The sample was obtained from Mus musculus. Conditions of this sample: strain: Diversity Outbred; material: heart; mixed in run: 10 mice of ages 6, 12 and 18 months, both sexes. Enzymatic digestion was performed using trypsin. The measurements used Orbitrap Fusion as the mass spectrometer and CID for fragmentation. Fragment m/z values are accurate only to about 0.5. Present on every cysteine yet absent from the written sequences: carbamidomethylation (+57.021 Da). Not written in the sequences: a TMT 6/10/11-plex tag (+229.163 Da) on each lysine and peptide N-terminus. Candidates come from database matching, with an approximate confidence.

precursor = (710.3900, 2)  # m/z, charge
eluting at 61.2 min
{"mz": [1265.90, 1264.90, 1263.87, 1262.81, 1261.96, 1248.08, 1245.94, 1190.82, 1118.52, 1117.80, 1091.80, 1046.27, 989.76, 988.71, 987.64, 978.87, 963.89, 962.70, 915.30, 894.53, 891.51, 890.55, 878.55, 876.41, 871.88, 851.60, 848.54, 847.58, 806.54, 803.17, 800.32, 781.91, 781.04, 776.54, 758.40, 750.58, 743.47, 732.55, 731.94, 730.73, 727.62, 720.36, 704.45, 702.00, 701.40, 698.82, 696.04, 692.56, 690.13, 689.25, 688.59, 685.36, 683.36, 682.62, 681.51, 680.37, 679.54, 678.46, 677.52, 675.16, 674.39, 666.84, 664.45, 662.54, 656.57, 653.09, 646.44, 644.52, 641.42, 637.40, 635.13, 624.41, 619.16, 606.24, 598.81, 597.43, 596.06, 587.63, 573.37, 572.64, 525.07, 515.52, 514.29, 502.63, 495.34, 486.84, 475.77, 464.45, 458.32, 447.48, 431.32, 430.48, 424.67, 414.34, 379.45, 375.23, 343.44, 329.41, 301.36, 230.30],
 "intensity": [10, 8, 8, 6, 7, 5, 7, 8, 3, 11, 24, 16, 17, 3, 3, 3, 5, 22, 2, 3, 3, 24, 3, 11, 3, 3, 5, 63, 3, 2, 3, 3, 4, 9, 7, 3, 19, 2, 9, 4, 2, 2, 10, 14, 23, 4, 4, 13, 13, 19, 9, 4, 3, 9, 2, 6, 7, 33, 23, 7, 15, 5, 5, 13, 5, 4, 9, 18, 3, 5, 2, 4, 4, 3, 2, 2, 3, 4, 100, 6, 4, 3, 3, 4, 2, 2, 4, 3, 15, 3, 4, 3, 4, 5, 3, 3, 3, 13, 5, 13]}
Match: VEDAVFVQQR
Match confidence: firm
Mods: only the fixed ones
Precursor error: -4.7 ppm
Share of listed intensity explained: 48%
Cleavages seen: 9 of 9
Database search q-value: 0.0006
Precursor neutral mass: 1418.765 Da
Order not shown by the fragments: none
Fragment matches: y3 431.32; y5 677.52; y6 776.54; y7 847.58; y8 962.70; y9 1091.80; b1 329.41; b2 458.32; b3 573.37; b4 644.52; b5 743.47; b6 890.55; b7 989.76; b8 1117.80; b9 1245.94; y3-NH3 414.34; a1 301.36; a2 430.48; p-H2O 2+ 701.40; y7 isotope 848.54; b6 isotope 891.51; y8 isotope 963.89